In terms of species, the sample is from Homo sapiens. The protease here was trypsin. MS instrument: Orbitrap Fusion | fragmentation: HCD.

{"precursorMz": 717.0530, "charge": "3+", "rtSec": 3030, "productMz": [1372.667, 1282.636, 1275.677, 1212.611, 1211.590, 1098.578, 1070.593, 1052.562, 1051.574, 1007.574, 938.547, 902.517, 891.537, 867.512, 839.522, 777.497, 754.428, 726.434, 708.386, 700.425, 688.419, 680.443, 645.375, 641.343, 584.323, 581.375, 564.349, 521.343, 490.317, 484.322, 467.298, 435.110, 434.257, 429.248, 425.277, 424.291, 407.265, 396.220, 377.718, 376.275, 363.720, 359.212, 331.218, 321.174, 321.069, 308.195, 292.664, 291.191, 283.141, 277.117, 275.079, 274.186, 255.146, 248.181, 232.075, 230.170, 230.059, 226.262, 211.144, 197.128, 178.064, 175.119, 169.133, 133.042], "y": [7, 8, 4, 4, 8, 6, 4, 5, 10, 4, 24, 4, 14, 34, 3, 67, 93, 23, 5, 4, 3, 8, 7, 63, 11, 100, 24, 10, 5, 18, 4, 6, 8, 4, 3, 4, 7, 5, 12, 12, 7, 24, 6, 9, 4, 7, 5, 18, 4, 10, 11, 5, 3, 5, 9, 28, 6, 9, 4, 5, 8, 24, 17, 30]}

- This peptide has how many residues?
  Residue count: 17.

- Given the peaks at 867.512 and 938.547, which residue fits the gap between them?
  Delta = 71.035; match: alanine (A) (residue mass 71.037).

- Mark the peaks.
  175.119 (y1); 274.186 (y2); 484.322 (y4); 581.375 (y5); 291.191 (y5 2+); 680.443 (y6); 777.497 (y7); 891.537 (y8); 1051.574 (y9); 1211.590 (y10); 1282.636 (y11); 359.212 (b1); 584.323 (b3); 641.343 (b4); 754.428 (b5); 867.512 (b6); 938.547 (b7); 1098.578 (b8); 467.298 (y4-NH3); 564.349 (y5-NH3); 331.218 (a1); 726.434 (a5); 839.522 (a6); 169.133 (internal-PV-CO); 197.128 (internal-PV); 211.144 (internal-PL); 232.075 (internal-AC(cam)); 275.079 (internal-C(cam)N); 283.141 (internal-PQG); 308.195 (internal-PPL); 321.069 (internal-C(cam)C(cam)); 396.220 (internal-PQGI); 407.265 (internal-VPPL); 435.110 (internal-C(cam)C(cam)N); 133.042 (imm C(cam)); 230.170 (whole tag)

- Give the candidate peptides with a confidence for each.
  (tmt)-EPQGIIAC(cam)C(cam)NPVPPLVR
Match confidence: high

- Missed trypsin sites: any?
  No site was missed.